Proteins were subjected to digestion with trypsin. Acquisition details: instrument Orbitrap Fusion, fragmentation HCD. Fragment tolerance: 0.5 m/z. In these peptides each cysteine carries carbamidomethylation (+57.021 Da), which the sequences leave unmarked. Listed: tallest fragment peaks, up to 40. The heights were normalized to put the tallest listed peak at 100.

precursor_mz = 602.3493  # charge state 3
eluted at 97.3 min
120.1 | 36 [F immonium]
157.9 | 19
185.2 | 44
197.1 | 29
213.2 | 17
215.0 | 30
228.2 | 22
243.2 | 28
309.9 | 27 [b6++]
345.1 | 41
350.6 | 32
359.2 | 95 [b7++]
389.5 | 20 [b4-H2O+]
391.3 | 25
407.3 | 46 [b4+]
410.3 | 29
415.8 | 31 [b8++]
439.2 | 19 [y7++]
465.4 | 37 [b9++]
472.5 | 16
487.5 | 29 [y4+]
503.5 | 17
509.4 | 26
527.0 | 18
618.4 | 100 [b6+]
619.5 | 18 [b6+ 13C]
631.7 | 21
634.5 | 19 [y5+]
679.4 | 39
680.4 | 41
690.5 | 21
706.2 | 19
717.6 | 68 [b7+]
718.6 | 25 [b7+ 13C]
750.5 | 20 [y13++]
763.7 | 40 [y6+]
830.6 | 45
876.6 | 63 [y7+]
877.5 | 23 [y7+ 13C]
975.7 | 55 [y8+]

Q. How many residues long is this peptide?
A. 16 residues in total.

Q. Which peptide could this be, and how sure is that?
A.
  HAPTPNVIVLEFLNLK (very strong, 99%)

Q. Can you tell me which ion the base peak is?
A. The peak at m/z 618.4 comes from b6+, that is, the first 6 residues (HAPTPN), charge 1+.

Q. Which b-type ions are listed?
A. b4, b6, b7, b8 and b9.

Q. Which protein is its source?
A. AAA family ATPase (BK022_17935, A0A1S1P4R8), residues 63 to 78; the same sequence is also encoded elsewhere (other genes: 1).

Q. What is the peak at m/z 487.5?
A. Peak at m/z 487.5, assigned y4+: the last 4 residues (LNLK), charge 1+.